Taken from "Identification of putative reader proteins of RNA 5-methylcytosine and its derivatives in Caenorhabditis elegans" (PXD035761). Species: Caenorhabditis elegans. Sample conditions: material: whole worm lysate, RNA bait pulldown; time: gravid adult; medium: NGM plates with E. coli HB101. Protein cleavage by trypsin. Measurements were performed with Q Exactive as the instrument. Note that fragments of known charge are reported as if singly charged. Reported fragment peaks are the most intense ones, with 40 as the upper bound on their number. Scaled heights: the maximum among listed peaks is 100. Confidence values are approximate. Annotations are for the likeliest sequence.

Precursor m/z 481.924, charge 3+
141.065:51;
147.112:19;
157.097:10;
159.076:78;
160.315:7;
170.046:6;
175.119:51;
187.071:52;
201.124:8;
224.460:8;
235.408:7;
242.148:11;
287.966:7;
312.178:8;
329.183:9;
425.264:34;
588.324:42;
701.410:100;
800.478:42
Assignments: 175.119 is y1 +R, 312.178 is y2 +H, 425.264 is y3 +I, 588.324 is y4 +Y, 701.410 is y5 +L, 800.478 is y6 +V, 187.071 is b2 +GE, 159.076 is a2, 201.124 is internal SL, 242.148 is internal LQ, 329.183 is internal SLQ
Hits:
#1 GEESLQVLYIHR, 99%
Modified residues: none; Calculated mass: 1442.7518 Da; From protein: FHA domain-containing protein (pmlr-1, P91125); Organism: Caenorhabditis elegans